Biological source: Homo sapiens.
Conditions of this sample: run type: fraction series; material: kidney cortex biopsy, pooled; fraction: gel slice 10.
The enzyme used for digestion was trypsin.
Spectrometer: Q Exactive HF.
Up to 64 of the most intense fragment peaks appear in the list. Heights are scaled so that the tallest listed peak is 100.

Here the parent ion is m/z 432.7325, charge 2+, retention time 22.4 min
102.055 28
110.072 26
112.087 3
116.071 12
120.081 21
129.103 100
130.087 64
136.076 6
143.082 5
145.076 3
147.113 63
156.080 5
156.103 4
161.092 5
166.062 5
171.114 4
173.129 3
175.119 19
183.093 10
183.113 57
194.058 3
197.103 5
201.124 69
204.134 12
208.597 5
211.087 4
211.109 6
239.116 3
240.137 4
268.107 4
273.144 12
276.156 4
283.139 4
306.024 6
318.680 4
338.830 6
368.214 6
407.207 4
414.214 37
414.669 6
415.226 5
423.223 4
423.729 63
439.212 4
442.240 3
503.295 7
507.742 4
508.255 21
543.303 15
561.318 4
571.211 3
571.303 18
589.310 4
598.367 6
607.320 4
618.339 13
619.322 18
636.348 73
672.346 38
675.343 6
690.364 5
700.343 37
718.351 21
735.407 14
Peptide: EVGRFEK
Certainty: 0.95
Mods: none | Monoisotopic mass: 863.4501 Da | Backbone bonds with an ion: 5 of 6 | From protein: Sorting nexin-2 (SNX2, O60749) | Residues: 474-480 | Taxon: Homo sapiens | Observed mass: 863.450 Da
Peak labels: 102.055 a1 | 112.087 imm(R-NH3) | 120.081 imm(F) | 129.103 y1-H2O | 130.087 y1-NH3 | 147.113 y1 | 201.124 a2 | 211.109 b2-H2O | 276.156 y2 | 318.680 y5++ | 368.214 y6++ | 423.223 y3 | 423.729 p-H2O++ | 442.240 b4 | 561.318 y4-H2O | 571.303 b5-H2O | 589.310 b5 | 618.339 y5-H2O | 619.322 y5-NH3 | 636.348 y5 | 700.343 b6-H2O | 718.351 b6 | 735.407 y6